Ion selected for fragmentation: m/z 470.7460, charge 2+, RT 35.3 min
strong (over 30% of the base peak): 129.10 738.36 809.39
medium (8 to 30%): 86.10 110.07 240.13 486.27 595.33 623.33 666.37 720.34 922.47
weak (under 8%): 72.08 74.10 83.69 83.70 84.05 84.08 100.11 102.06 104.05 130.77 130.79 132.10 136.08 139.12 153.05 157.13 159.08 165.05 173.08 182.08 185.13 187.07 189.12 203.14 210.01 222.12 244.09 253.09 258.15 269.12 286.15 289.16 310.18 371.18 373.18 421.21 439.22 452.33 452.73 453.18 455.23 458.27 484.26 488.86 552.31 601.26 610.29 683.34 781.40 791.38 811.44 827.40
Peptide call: ERSLHDAL
P(correct): 60%
Also possible: ERSLHDAI, probability 20%; ERSIHDAL, probability 20%
Mass alone cannot separate the I and L versions.
Precursor neutral mass: 939.477 Da
Ion assignments under the best match: 84.05 E-H2O immonium; 86.10 L/I immonium; 102.06 a1; 110.07 H immonium; 132.10 y1; 159.08 int DA-CO; 185.13 y2-H2O; 187.07 int DA; 203.14 y2; 253.09 int HD; 269.12 b2-NH3; 286.15 b2; 373.18 b3; 455.23 y4; 458.27 a4; 486.27 b4; 595.33 a5; 623.33 b5; 720.34 b6-H2O; 738.36 b6; 781.40 a7; 791.38 b7-H2O; 809.39 b7; 811.44 y7

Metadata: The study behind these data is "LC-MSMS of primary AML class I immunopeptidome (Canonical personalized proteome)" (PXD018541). The analysed material came from Homo sapiens. Recorded for this sample: material: leukemic blasts; clinical group: acute myeloid leukemia; extract: MHC class I peptides. The workflow contained no protease digestion step. Run on Q Exactive HF.